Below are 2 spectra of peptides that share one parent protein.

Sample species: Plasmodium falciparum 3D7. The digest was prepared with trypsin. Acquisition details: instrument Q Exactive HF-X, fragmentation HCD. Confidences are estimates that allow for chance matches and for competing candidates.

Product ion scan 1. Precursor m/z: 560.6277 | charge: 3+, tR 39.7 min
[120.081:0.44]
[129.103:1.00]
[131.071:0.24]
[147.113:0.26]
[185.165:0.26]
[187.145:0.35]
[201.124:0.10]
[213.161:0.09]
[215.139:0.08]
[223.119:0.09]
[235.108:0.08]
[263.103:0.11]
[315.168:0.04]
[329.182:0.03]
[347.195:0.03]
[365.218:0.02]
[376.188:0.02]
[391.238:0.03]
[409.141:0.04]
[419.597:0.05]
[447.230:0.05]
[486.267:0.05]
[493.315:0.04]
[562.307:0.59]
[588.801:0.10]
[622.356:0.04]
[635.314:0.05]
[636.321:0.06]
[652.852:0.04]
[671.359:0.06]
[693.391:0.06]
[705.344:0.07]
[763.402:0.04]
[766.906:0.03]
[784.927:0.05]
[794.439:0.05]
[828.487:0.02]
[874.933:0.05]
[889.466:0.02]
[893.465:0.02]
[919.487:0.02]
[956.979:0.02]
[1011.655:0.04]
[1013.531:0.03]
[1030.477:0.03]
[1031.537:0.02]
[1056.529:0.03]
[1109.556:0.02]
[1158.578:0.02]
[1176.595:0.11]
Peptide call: FDLKPTSQKEDMLK
Chance of being right: 99%
Alternative assignments: -
Matched peaks:
- y1, 147.113
- y3, 391.238
- y5, 635.314
- y6, 763.402
- y10, 1176.595
- y10^2+, 588.801
- y11^2+, 652.852
- y13^2+, 766.906
- b2, 263.103
- b3, 376.188
- y1-H2O, 129.103
- y10-H2O, 1158.578
- b4-H2O, 486.267
- b11-H2O^2+, 636.321
- a2, 235.108
- imm(F), 120.081

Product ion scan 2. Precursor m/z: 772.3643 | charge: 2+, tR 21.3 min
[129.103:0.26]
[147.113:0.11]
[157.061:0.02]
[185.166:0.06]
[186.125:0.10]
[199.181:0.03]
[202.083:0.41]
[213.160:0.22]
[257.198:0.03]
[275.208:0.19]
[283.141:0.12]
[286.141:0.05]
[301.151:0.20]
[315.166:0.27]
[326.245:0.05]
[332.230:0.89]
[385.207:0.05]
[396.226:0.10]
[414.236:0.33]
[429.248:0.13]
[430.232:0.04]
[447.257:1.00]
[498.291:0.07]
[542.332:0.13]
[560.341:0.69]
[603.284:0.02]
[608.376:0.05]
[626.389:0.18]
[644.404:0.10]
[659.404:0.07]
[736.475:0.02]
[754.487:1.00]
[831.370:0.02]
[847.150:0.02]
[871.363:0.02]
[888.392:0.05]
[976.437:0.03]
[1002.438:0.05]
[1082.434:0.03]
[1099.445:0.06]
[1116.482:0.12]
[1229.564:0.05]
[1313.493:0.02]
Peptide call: SNLINNGNNNNNNK
Chance of being right: 99%
Alternative assignments: -
Matched peaks:
- y1, 147.113
- y5, 603.284
- y7, 831.370
- y8, 888.392
- y9, 1002.438
- y10, 1116.482
- y11, 1229.564
- b2, 202.083
- b3, 315.166
- y1-H2O, 129.103
- y8-NH3, 871.363
- y10-NH3, 1099.445

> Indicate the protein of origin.
SNF2 helicase, putative (PF3D7_0624600, C6KT82).